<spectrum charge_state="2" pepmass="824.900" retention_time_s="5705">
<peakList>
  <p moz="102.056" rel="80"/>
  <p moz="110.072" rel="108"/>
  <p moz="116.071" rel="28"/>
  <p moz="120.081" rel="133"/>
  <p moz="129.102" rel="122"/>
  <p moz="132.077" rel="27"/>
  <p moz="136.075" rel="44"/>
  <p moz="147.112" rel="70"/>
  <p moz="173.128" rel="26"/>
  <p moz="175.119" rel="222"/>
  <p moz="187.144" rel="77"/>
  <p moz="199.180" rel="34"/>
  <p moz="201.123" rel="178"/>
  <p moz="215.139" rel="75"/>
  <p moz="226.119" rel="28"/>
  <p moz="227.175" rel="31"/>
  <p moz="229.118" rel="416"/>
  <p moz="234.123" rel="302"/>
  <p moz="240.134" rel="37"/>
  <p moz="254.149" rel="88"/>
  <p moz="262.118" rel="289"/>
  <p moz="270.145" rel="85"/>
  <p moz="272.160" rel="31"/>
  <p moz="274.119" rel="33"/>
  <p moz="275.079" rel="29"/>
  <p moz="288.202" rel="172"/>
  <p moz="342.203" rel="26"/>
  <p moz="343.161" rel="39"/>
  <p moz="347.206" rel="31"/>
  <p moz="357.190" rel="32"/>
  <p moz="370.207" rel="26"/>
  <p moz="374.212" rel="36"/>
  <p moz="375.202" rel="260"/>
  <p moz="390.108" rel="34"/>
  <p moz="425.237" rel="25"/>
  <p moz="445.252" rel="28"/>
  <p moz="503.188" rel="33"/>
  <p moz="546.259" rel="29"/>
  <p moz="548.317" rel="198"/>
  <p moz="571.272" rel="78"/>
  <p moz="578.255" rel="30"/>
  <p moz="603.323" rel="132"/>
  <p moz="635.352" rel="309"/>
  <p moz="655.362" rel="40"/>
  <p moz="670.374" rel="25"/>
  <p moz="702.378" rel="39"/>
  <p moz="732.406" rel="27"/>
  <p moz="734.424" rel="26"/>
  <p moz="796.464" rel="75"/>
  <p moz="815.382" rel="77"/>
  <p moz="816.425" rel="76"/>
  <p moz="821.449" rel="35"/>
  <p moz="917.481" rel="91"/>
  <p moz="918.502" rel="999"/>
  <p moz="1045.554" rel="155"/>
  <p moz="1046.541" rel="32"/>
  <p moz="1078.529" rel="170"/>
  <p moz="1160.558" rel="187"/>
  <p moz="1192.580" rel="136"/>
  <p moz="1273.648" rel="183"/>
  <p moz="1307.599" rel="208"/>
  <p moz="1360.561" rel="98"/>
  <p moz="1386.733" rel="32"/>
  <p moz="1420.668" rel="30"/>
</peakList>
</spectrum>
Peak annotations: immonium E = 102.056; immonium Y = 136.075; y1 = 175.119; a2 = 201.123; b2 = 229.118; internal NC(+57.02) = 275.079; y2 = 288.202; b3 = 342.203; internal LDN = 343.161; internal DNC(+57.02) = 390.108; internal LDNC(+57.02) = 503.188; y4 = 548.317; b5 = 571.272; y5 = 635.352; y6 = 734.424; y7 = 821.449; y8 = 918.502; y9 = 1078.529; y10 = 1192.580; y11 = 1307.599; y12 = 1420.668
Proposed peptides:
* VELDNC(+57.02)PSVSPYLR, 99%
Mods: carbamidomethylation on C6
Chemical formula: C71H113N19O24S
Calculated monoisotopic mass: 1647.7927 Da
Explained intensity: 51%
Cleavages seen: 11 of 13
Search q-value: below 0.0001

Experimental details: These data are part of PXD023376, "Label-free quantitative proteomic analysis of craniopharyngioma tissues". Organism of origin: Homo sapiens. Recorded for this sample: material: tumor tissue; clinical group: adamantinomatous craniopharyngioma. The protease here was trypsin. MS instrument: Q Exactive Plus | fragmentation: HCD.